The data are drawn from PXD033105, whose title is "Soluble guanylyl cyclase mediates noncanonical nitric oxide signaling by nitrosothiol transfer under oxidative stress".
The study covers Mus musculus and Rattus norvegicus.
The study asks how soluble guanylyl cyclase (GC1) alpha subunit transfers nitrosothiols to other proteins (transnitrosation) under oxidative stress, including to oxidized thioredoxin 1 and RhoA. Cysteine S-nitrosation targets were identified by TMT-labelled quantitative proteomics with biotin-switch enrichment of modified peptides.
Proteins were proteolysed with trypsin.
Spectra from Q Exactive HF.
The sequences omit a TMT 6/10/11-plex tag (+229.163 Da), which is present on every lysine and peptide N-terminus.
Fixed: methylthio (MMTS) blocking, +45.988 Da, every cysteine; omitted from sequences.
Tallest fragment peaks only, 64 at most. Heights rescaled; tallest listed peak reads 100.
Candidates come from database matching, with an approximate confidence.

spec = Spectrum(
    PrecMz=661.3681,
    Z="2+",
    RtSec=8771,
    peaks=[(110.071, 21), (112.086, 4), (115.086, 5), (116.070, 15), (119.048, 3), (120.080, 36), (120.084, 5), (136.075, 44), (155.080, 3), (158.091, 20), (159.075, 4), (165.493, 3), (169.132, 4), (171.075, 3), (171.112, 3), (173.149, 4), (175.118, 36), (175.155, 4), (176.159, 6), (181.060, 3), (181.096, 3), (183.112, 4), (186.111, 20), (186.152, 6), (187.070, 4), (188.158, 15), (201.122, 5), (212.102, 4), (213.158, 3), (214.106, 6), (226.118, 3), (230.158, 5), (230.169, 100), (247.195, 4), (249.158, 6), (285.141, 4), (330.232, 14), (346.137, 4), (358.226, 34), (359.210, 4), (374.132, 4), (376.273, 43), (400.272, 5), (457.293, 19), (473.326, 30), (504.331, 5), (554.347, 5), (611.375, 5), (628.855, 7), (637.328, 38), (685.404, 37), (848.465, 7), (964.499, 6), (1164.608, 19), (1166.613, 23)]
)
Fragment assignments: Imm-R-NH3 = 112.086, Imm-Y = 136.075, y1-NH3 = 158.091, y1 = 175.118, cleaved tag = 230.169, a1 = 330.232, b1 = 358.226, b2 = 457.293, y5 = 637.328, b4 = 685.404, b5 = 848.465, y8 = 964.499
Hits:
1. QVLDYLGER [0.95]
Monoisotopic mass: 1320.7241 Da | Share of listed intensity explained: 49% | Cleavages seen: 5 of 8 | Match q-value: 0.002 | Protein: DNA-directed RNA polymerase I subunit RPA2 (Polr1b, O54888) | Residues: 299-307 | Species: Rattus norvegicus | Precursor neutral mass: 1320.722 Da | Order not shown by the fragments: L3-D4, L6-E8